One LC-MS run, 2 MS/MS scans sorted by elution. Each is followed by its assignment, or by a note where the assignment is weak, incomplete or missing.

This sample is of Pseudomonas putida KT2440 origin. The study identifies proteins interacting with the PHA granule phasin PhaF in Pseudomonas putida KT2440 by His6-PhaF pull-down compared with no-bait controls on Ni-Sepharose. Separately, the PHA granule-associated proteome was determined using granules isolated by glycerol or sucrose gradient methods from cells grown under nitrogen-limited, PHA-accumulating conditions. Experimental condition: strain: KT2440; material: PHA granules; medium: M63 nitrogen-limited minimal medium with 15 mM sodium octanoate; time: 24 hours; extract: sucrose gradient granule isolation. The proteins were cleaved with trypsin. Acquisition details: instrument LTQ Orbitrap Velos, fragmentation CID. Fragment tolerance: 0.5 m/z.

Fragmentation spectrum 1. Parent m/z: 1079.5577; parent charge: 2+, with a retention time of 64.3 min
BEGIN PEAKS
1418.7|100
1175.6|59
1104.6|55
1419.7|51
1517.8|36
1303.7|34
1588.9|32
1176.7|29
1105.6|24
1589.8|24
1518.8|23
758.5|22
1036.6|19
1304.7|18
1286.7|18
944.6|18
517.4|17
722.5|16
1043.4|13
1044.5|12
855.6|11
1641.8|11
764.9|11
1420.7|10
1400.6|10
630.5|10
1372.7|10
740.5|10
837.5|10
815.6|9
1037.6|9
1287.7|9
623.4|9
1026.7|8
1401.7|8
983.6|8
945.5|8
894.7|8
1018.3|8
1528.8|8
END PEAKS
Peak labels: 517.4 [y5] | 630.5 [y6] | 758.5 [y8] | 944.6 [y9] | 1104.6 [y10] | 1175.6 [y11] | 1303.7 [y12] | 1418.7 [y13] | 1517.8 [y14] | 1588.9 [y15] | 894.7 [y17^2+] | 740.5 [b8] | 855.6 [b9] | 983.6 [b10] | 1400.6 [b13] | 1528.8 [b15] | 1641.8 [b16] | 1286.7 [y12-NH3] | 623.4 [b7-H2O] | 722.5 [b8-H2O] | 837.5 [b9-H2O] | 1036.6 [b11-H2O] | 1372.7 [a13] | 945.5 [y9 iso1] | 1105.6 [y10 iso1] | 1176.7 [y11 iso1] | 1287.7 [y12-NH3 iso1] | 1304.7 [y12 iso1] | 1419.7 [y13 iso1] | 1518.8 [y14 iso1] | 1589.8 [y15 iso1]
Best hit: LGTVAQAVDQAC[+57.0215]E[+57.0215]GAISAVLK 75%
Precursor neutral mass: 2157.101 Da

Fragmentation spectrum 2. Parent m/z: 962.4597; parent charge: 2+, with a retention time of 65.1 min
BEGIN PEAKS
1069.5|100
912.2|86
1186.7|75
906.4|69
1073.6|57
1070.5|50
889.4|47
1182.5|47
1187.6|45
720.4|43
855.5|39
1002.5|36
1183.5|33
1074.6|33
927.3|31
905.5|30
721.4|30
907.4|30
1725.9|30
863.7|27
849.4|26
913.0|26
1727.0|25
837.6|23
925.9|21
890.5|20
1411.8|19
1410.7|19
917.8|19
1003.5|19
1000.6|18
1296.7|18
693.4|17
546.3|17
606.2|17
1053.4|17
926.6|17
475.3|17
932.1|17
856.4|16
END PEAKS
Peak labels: 606.2 [y5] | 720.4 [y6] | 906.4 [y7] | 1069.5 [y8] | 1182.5 [y9] | 1410.7 [y11] | 1725.9 [y14] | 863.7 [y14^2+] | 912.2 [y15^2+] | 855.5 [b8] | 889.4 [y7-NH3] | 837.6 [b8-H2O] | 1000.6 [b9-H2O] | 1186.7 [b10-H2O] | 856.4 [b8 iso1] | 890.5 [y7-NH3 iso1] | 907.4 [y7 iso1] | 1070.5 [y8 iso1] | 1183.5 [y9 iso1] | 1187.6 [b10-H2O iso1] | 1411.8 [y11 iso1] | 1727.0 [y14 iso1]
Best hit: TPPAFDILYWNAD[+57.0215]STR 70%
Precursor neutral mass: 1922.905 Da